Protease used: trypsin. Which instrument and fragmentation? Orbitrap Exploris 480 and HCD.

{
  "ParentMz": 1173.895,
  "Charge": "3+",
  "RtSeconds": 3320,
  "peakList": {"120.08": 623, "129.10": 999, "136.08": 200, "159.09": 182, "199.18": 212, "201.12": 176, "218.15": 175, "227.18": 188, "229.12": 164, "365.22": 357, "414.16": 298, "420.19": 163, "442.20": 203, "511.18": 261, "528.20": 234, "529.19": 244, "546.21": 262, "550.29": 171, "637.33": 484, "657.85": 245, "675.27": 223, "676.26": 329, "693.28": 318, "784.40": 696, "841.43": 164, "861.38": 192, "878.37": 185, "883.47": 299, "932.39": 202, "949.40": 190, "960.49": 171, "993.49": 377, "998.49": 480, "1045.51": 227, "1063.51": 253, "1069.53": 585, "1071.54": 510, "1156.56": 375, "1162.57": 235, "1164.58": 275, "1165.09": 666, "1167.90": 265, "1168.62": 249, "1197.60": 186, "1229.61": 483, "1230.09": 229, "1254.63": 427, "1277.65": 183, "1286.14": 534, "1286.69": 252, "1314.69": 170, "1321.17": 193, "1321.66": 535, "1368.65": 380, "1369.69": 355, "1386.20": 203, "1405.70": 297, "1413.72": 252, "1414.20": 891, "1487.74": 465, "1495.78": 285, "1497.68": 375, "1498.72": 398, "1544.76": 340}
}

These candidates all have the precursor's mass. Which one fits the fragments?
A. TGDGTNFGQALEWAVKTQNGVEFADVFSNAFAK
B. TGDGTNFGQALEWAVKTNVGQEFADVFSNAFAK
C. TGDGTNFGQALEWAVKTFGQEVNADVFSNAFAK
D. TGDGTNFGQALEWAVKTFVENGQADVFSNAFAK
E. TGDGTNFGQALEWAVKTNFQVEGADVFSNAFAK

Answer: D
The number of matched b and y ions is 20 for A, 20 for B, 20 for C, 23 for D and 21 for E.

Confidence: confident
Labelled peaks:
- y2+, 218.15
- y3+, 365.22
- y5+, 550.29
- y6+, 637.33
- y7+, 784.40
- y8+, 883.47
- y9+, 998.49
- y10+, 1069.53
- y11+, 1197.60
- y12+, 1254.63
- y13+, 1368.65
- y14+, 1497.68
- y21++, 1165.09
- y22++, 1229.61
- y23++, 1286.14
- y24++, 1321.66
- y26++, 1414.20
- y27++, 1487.74
- y28++, 1544.76
- b6+, 546.21
- b7+, 693.28
- b9+, 878.37
- b10+, 949.40
- y1-H2O+, 129.10
- y2-NH3+, 201.12
- y21-NH3++, 1156.56
- y23-NH3++, 1277.65
- y26-NH3++, 1405.70
- b5-H2O+, 414.16
- b6-H2O+, 528.20
- b6-NH3+, 529.19
- b7-H2O+, 675.27
- b7-NH3+, 676.26
- b10-NH3+, 932.39
- precursor-H2O+++, 1167.90
- VE internal, 229.12
- GTNF internal, 420.19
- imm F, 120.08
- imm W, 159.09